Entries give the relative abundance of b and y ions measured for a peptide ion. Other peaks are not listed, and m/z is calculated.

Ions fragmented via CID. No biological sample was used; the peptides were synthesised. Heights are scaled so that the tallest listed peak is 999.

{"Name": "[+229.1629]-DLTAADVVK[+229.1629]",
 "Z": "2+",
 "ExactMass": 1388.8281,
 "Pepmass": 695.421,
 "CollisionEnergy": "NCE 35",
 "masses": [574.413,816.430,630.366,345.197,376.276,559.329,932.561,831.514,475.344,915.498,1014.567,760.477,458.281,689.440,1045.646,701.403,523.326,416.260],
 "heights": [999,999,450,400,400,390,350,330,320,300,270,250,240,240,210,90,30,10],
 "annotation": ["y3+","b6+","b4+","b1+","y1+","b3+","y7+","y6+","y2+","b7+","b8+","y5+","b2+","y4+","y8+","b5+","y8++","y6++"]}

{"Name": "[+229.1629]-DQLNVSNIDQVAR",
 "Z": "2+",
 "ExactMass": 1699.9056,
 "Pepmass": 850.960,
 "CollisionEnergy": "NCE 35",
 "masses": [1228.637,473.283,700.383,799.451,902.469,1115.580,1356.696,345.224,1001.537,1000.526,586.340,701.394,1113.610,886.483,558.294,1526.801,815.437,588.310,1455.764],
 "heights": [999,929,430,390,370,330,300,260,260,200,180,160,150,120,110,90,80,70,60],
 "annotation": ["b9+","y4+","b4+","b5+","y8+","y10+","b10+","y3+","y9+","b7+","b3+","y6+","b8+","b6+","y10++","b12+","y7+","y5+","b11+"]}

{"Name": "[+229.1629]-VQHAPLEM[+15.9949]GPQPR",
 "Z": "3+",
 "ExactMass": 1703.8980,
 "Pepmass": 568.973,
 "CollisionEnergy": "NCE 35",
 "masses": [520.763,665.393,297.682,333.200,594.356,1040.519,457.297,554.305,556.282,701.340,502.790,438.269,830.383,717.374,272.172,497.283,604.818,381.727,765.900,329.239,576.308,943.467,175.119,351.174,415.695,472.237,277.656,624.811],
 "heights": [999,689,460,320,300,300,280,210,180,130,120,100,100,90,70,70,70,50,50,40,30,30,20,20,20,20,10,10],
 "annotation": ["y9++","b4+","b3++","b4++","b3+","y9+","b2+","y5+","y10++","y6+","b7++","b6++","y7+","b11++","y2+","y4+","b9++","b5++","b12++","b1+","b8++","y8+","y1+","y6++","y7++","y8++","y5++","y11++"]}

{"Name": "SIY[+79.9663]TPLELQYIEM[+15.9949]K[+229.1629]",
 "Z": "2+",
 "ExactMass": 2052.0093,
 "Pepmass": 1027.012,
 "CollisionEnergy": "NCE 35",
 "masses": [928.501,755.338,997.464,1508.823,1169.644,652.354,1056.560,983.496,376.276,765.438,1298.686,805.439,545.201,884.380,926.954,1125.523,1401.670,444.153,1288.586,1677.748,1609.871,523.311,1411.770,642.253,1530.713,706.389,585.326,649.847],
 "heights": [999,979,969,829,789,769,769,759,639,629,629,480,390,370,360,320,250,210,200,170,160,150,100,90,80,60,40,40],
 "annotation": ["y5+","b6+","b8+","y10+","y7+","y3+","y6+","y13++","y1+","y4+","y8+","y11++","b4+","b7+","y12++","b9+","b11+","b3+","b10+","b13+","y11+","y2+","y9+","b5+","b12+","y9++","y7++","y8++"]}

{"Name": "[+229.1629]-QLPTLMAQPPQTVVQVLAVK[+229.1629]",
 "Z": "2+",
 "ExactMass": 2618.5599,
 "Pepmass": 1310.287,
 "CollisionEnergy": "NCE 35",
 "masses": [1507.941,1112.634,984.575,913.538,782.497,985.661,471.313,754.474,1084.729,1707.037,1636.000,1838.077,659.465,669.413,886.592,1410.888,546.381,1185.777,376.276,475.344,758.534,1209.686,1733.982,919.542,1075.134,1634.914,1961.109,1026.608,1131.677,1434.798,1535.845,1862.041,1951.161],
 "heights": [999,969,230,210,170,160,130,110,100,100,90,70,60,60,60,60,50,40,30,30,30,30,30,20,20,20,20,10,10,10,10,10,10],
 "annotation": ["y12+","b8+","b7+","b6+","b5+","y7+","b2+","y12++","y8+","y14+","y13+","y15+","y4+","b4+","y6+","y11+","y3+","y9+","y1+","y2+","y5+","b9+","b14+","y15++","y18++","b13+","b16+","y17++","y19++","b11+","b12+","b15+","y16+"]}

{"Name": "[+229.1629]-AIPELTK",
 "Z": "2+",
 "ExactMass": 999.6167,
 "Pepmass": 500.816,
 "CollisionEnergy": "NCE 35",
 "masses": [640.387,753.471,854.518,414.291,361.245,248.160,587.340,490.287,147.113,301.207,700.424,511.344],
 "heights": [999,799,509,500,450,330,100,70,60,60,30,20],
 "annotation": ["b4+","b5+","b6+","b2+","y3+","y2+","y5+","y4+","y1+","b1+","y6+","b3+"]}

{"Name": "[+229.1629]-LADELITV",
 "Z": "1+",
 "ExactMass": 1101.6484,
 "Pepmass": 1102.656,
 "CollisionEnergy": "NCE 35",
 "masses": [884.529,771.445,985.577,658.361,529.318,760.409,343.254,445.302,414.291],
 "heights": [999,729,390,320,310,170,100,50,30],
 "annotation": ["b6+","b5+","b7+","b4+","b3+","y7+","b1+","y4+","b2+"]}

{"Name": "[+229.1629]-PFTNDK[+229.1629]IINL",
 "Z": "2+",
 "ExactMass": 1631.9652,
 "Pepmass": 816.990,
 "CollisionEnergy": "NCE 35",
 "masses": [751.443,637.879,694.421,804.409,829.571,581.337,472.313,1159.688,474.291,689.382,359.229,1058.641,575.339,944.598,1161.667,1274.751,1306.757,1387.835],
 "heights": [999,509,450,360,290,190,70,60,50,50,40,40,30,30,20,20,20,10],
 "annotation": ["b9++","b7++","b8++","b5+","y5+","b6++","y4+","y8+","b2+","b4+","y3+","y7+","b3+","y6+","b6+","b7+","y9+","b8+"]}

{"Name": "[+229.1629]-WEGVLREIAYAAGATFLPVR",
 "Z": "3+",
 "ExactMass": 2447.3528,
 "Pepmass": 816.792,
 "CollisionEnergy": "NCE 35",
 "masses": [794.938,952.541,759.419,1039.567,909.491,931.536,723.901,860.499,1002.573,1017.063,732.440,858.967,701.382,642.369,1137.628,823.449,631.393,545.292,983.025,550.309,606.851,803.477,1165.636,1236.674,466.272,485.787,602.314,416.250,675.382,371.240,1349.758,1478.800,739.904,242.666,484.324,874.496,924.031,1283.731,1446.794,316.200,970.567,1088.094,1099.610,1212.694,1517.831,402.242],
 "heights": [999,539,460,360,340,340,320,320,240,220,210,210,200,180,170,160,150,140,120,100,100,100,100,100,90,90,90,80,80,70,60,60,40,30,30,30,30,30,30,20,20,20,20,20,20,10],
 "annotation": ["b12++","y18++","b11++","b17++","b15++","y9+","b10++","y8+","y10+","y19++","y6+","b14++","b4+","b9++","b19++","b13++","y5+","b2+","b16++","b7++","b8++","y7+","y11+","y12+","y9++","b6++","b3+","b1+","y13++","y3+","y13+","y14+","y14++","y4++","y4+","y16++","y17++","b9+","b10+","y5++","b6+","b18++","b7+","b8+","b11+","y7++"]}

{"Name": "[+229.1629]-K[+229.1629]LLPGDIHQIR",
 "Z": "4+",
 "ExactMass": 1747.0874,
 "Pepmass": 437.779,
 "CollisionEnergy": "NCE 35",
 "masses": [541.852,333.706,277.164,416.262,598.394,407.302,553.320,288.203,444.952,487.638,175.119,350.760,468.257,419.730,484.339,524.799],
 "heights": [999,579,260,210,150,90,70,30,30,30,20,20,20,10,10,10],
 "annotation": ["b6++","y5++","y4++","y3+","b7++","b3++","y4+","y2+","b8+++","b9+++","y1+","b2++","y8++","y7++","b5++","y9++"]}